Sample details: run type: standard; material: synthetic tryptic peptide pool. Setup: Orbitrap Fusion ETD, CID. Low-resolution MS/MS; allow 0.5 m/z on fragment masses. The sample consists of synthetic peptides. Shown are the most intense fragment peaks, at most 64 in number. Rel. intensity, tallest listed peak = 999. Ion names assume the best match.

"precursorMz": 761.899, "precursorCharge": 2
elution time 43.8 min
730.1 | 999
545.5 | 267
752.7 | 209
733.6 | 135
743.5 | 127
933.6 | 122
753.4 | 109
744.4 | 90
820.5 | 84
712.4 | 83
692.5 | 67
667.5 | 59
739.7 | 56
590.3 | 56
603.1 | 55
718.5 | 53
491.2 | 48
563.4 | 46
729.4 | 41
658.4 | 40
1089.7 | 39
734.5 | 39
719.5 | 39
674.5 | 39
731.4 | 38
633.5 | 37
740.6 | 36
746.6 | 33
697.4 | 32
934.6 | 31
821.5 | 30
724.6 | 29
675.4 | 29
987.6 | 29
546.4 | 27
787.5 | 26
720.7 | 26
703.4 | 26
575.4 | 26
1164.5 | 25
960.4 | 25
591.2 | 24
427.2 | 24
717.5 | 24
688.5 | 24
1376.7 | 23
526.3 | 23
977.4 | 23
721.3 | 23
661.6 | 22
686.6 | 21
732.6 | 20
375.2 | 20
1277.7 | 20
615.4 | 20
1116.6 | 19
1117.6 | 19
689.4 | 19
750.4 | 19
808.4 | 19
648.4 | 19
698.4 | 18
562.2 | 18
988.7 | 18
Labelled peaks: 491.2 -> b4 | 545.5 -> y10²⁺ or y5-H2O | 563.4 -> y5 | 590.3 -> b5 | 591.2 -> b5 13C | 603.1 -> y11²⁺ | 667.5 -> y12²⁺ | 674.5 -> y6-H2O | 692.5 -> y6 | 703.4 -> b6 | 752.7 -> parent-H2O²⁺ | 820.5 -> y7 | 821.5 -> y7 13C | 933.6 -> y8 | 934.6 -> y8 13C | 960.4 -> b8 | 1089.7 -> y10 | 1164.5 -> b10 | 1277.7 -> b11 | 1376.7 -> b12
Sequence: [Acetyl]-M[Oxidation]EDGVLKEGFLVK, 99%
Modifications: acetylation on the N-terminus and oxidation on M1
Molecular formula: C68H111N15O22S
Calculated mass: 1521.7749 Da
Explained intensity: 33%
Bond coverage: 11 of 12
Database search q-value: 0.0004
Precursor neutral mass: 1521.783 Da
Order not shown by the fragments: G9-F10